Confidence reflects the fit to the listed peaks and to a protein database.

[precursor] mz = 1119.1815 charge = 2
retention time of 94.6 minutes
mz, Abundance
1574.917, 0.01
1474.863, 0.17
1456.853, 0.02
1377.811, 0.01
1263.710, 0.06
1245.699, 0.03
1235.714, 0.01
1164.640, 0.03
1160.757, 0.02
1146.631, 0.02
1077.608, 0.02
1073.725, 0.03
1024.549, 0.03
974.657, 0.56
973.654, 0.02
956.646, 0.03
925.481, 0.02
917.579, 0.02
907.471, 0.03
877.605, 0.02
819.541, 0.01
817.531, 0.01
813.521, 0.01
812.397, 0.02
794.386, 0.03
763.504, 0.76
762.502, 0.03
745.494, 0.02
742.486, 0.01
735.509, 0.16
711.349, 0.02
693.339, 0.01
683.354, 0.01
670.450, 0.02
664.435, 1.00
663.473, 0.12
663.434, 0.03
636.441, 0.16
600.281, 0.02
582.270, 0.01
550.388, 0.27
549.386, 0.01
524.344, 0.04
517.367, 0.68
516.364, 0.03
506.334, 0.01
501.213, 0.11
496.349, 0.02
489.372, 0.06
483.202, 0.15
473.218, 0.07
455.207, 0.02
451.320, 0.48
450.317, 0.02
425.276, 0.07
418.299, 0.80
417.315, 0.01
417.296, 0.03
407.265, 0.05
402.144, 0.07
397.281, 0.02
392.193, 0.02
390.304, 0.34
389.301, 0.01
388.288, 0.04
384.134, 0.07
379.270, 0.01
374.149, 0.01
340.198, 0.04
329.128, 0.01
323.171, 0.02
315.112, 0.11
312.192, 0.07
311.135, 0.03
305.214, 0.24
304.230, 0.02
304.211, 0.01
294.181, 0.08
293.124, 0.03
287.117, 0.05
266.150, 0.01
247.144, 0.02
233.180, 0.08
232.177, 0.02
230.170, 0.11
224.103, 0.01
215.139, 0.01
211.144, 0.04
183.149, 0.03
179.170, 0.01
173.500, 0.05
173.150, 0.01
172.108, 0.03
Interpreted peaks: 451.320 [y1], 550.388 [y2], 663.473 [y3], 877.605 [y5], 974.657 [y6], 1073.725 [y7], 1160.757 [y8], 1377.811 [y10], 1474.863 [y11], 418.299 [b1], 517.367 [b2], 664.435 [b3], 763.504 [b4], 917.579 [b6], 1077.608 [b7], 1164.640 [b8], 1263.710 [b9], 956.646 [y6-H2O], 1456.853 [y11-H2O], 745.494 [b4-H2O], 1146.631 [b8-H2O], 1245.699 [b9-H2O], 390.304 [a1], 489.372 [a2], 636.441 [a3], 735.509 [a4], 1235.714 [a9], 183.149 [int PL-CO], 211.144 [int PL], 215.139 [int LT], 247.144 [int VF], 294.181 [int PLT-H2O], 312.192 [int PLT], 315.112 [int PGC[Carbamidomethyl]], 402.144 [int PGC[Carbamidomethyl]S], 425.276 [int PLTI], 501.213 [int PGC[Carbamidomethyl]SV], 524.344 [int PLTIV], 305.214 [whole tag]
Peptide candidates:
1. [TMTpro]-IVFVPGC[Carbamidomethyl]SVPLTIVK[TMTpro] [near certain]
Modified residues: a TMTpro tag on the N-terminus, carbamidomethylation on C7 and a TMTpro tag on K15
Formula: C93[13C]14H179N19[15N]4O25S
Monoisotopic mass: 2236.3514 Da
Explained intensity: 81%
Bonds covered: 13 of 14
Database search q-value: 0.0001
Precursor neutral mass: 2236.348 Da

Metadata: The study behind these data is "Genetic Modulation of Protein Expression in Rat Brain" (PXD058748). This sample is of Rattus norvegicus origin. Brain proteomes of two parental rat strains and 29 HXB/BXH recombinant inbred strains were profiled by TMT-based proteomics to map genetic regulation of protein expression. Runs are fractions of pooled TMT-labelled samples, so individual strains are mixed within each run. Sample conditions: material: whole brain. Digestion of the proteins employed trypsin. Acquired on Orbitrap Fusion with HCD.